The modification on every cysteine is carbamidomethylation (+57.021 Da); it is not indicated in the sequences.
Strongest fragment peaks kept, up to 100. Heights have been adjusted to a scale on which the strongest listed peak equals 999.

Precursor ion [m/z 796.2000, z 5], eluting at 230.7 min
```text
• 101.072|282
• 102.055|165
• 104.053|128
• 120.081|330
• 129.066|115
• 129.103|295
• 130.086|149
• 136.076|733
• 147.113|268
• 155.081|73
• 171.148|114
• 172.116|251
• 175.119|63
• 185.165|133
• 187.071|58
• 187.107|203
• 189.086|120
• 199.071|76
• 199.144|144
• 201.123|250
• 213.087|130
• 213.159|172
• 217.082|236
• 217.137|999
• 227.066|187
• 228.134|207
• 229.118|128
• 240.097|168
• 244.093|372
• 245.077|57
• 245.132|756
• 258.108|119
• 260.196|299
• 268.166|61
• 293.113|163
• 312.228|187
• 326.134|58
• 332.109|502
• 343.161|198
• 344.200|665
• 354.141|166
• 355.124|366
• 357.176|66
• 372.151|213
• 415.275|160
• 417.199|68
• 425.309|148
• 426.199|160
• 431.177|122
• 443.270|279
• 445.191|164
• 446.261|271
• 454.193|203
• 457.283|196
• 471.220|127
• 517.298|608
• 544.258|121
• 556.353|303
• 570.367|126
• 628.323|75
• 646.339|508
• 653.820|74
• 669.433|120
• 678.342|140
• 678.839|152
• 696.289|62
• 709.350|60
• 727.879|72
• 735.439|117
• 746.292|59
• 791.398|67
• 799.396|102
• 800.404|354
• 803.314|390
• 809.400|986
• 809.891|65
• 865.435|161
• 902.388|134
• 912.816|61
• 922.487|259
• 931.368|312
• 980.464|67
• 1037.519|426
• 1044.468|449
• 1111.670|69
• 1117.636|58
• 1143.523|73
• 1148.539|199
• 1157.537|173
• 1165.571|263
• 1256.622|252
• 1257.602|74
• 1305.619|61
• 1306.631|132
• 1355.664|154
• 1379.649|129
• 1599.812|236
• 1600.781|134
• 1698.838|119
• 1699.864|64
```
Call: MLVVLLQGTREEDDVVSEDLVQQDVQDLYEAGELK as its M+1 isotope
Est. probability: 0.80
Next best: MLVVLLQGTREEDDVVSEDLVQ[Deamidated]QDVQDLYEAGELK (prob. 0.05)
Protein match: Annexin A6 (ANXA6, P08133)
Protein positions: 157-191
Matched peaks under the best match: 147.113 = y1 | 260.196 = y2 | 446.261 = y4 | 517.298 = y5 | 646.339 = y6 | 809.400 = y7 | 922.487 = y8 | 1037.519 = y9 | 1165.571 = y10 | 245.132 = b2 | 344.200 = b3 | 443.270 = b4 | 556.353 = b5 | 669.433 = b6 | 1111.670 = b10 | 1599.812 = b14 | 800.404 = b14++ | 129.103 = y1-H2O | 130.086 = y1-NH3 | 628.323 = y6-H2O | 791.398 = y7-H2O | 1148.539 = y10-NH3 | 809.891 = y14-NH3++ | 217.137 = a2 | 415.275 = a4 | 129.066 = int AG | 171.148 = int VV-CO | 185.165 = int LV-CO | 187.071 = int GE | 187.107 = int VS | 189.086 = int SE-CO | 199.071 = int SE-H2O | 199.144 = int VV | 201.123 = int DL-CO | 213.159 = int LV | 217.082 = int SE | 227.066 = int ED-H2O | 228.134 = int VQ | 229.118 = int DL | 240.097 = int EAG-H2O | 244.093 = int QD | 245.077 = int ED | 258.108 = int EAG | 293.113 = int YE | 312.228 = int LVV | 332.109 = int SED | 343.161 = int QDV | 357.176 = int QDL | 372.151 = int QQD | 425.309 = int LVVL | 431.177 = int VSED | 445.191 = int SEDL | 471.220 = int VQQD | 101.072 = Imm-Q | 102.055 = Imm-E | 104.053 = Imm-M | 136.076 = Imm-Y

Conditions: Biological source: Homo sapiens. Recorded for this sample: material: peripheral blood mononuclear cells; treatment: untreated control; extract: cytoplasmic proteins; method: LC-MS/MS, Q Exactive. Enzymatic digestion was performed using trypsin. Fragmentation | HCD.